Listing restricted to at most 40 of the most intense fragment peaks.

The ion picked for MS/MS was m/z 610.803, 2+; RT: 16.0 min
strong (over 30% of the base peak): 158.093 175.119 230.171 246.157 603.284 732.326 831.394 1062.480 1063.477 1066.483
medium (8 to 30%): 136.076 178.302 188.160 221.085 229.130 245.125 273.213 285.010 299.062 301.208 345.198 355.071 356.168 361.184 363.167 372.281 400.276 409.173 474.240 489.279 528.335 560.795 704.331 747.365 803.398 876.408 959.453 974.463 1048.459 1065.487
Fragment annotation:
y_1 +R	175.119
y_4 +VQS	489.279
y_6 +EE	747.365
y_7 +E	876.408
b_1 +[TMT6plex]-D	345.198
b_2 +E	474.240
b_3 +E	603.284
b_4 +E	732.326
b_5 +V	831.394
b_6 +Q	959.453
y_1-NH3	158.093
y_2-NH3	245.125
a_4	704.331
a_5	803.398
intact tag	230.171
Suggested sequence: [TMT6plex]-DEEEVQSR
Confidence: 99%
Mods: a TMT 6/10/11-plex tag on the N-terminus | Chemical formula: C46[13C]4H82N13[15N]O21 | Backbone bonds with an ion: 7 of 7 | From protein: Transient receptor potential cation channel subfamily M member 3 (Trpm3, J9SQF3) | Taxon: Mus musculus | Neutral mass: 1219.591 Da | Residues the ladder does not order: none

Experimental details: The sample is from Mus musculus. The sample: material: spinal cord, Triton X-100 insoluble fraction; extract: 0.5% Triton X-100 insoluble fraction. Peptides were generated by digestion with trypsin. Mass spectrometer used: Orbitrap Fusion Lumos.